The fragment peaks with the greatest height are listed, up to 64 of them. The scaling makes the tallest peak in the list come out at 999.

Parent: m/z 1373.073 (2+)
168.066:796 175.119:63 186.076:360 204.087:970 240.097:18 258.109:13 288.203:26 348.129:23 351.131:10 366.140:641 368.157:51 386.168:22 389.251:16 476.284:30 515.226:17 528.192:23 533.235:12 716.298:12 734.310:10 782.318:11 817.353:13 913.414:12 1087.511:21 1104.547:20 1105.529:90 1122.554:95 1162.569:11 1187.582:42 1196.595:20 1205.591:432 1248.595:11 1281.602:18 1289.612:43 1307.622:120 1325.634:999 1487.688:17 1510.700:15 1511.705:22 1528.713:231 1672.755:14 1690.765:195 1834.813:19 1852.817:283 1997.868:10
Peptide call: EQQFN(HexNAc4Hex5)STIR - highly likely
Molecular formula: C109H177N19O62; Calculated monoisotopic mass: 2744.1281 Da; Bond coverage: 7 of 8; Neutral mass: 2744.131 Da; Order taken from the database: E1-Q2
Peak assignments: 175.119 (y1), 288.203 (y2), 389.251 (y3), 476.284 (y4), 258.109 (b2), 386.168 (b3), 533.235 (b4), 734.310 (b6), 240.097 (b2-18), 368.157 (b3-18), 515.226 (b4-18), 716.298 (b6-18), 817.353 (b7-18), 168.066 (oxonium HexNAc-2H2O), 186.076 (oxonium HexNAc-H2O), 204.087 (oxonium HexNAc), 366.140 (oxonium HexHexNAc), 528.192 (oxonium Hex2HexNAc), 1122.554 (Y0), 1325.634 (Y1), 1528.713 (Y2), 1690.765 (Y3), 1852.817 (Y4)

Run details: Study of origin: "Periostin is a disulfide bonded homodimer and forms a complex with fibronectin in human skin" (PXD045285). The sample was obtained from Homo sapiens. Conditions of this sample: material: dermal fibroblasts; fraction: gel band 4; extract: silver-stained gel band, in-gel tryptic digest. The protease used was trypsin. Acquisition: HCD on Orbitrap Eclipse.